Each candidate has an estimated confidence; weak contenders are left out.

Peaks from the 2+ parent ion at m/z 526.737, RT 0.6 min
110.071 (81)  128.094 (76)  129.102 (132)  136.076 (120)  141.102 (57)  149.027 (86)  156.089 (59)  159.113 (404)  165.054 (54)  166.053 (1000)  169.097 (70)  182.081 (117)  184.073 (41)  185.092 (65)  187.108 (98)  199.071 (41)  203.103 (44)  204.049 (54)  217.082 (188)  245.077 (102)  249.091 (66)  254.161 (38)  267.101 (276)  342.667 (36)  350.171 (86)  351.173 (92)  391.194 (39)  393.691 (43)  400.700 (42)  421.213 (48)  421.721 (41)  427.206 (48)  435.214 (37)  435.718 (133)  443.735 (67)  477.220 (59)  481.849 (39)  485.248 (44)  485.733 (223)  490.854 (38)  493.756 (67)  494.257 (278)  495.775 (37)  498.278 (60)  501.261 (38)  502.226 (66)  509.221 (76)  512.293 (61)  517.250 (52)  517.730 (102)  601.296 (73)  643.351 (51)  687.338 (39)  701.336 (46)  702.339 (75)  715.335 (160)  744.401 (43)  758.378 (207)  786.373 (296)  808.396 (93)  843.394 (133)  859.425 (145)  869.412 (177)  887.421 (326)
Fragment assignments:
- 166.053: y1+ +M(+15.99)
- 267.101: y2+ +T
- 808.396: y7+
- 245.077: b2+ +DE
- 502.226: b4+ +TR
- 601.296: b5+ +V
- 715.335: b6+ +N
- 786.373: b7+ +A
- 393.691: b7++
- 887.421: b8+ +T
- 203.103: y2-CH4SO+
- 249.091: y2-H2O+
- 643.351: y6-CH4SO+
- 744.401: y7-CH4SO+
- 869.412: b8-H2O+
- 435.214: b8-H2O++
- 217.082: a2+
- 687.338: a6+
- 758.378: a7+
- 859.425: a8+
- 517.730: prec-H2O++
Possible identities:
  DETRVNATM(+15.99) (very strong)
PTMs: oxidation on M9
Formula: C40H69N13O18S
Monoisotopic mass: 1051.4604 Da
Matched intensity: 50%
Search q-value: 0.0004
Order not shown by the fragments: D1-E2, T3-R4

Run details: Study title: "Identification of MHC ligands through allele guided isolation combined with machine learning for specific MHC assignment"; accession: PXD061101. The sample was sourced from Homo sapiens. Experimental condition: strain: LP-1; material: cell line MHC class I immunopeptides; extract: 50% acetonitrile C18 elution. Digestion protocol: none (no protease). Instrument and fragmentation method: Q Exactive, HCD.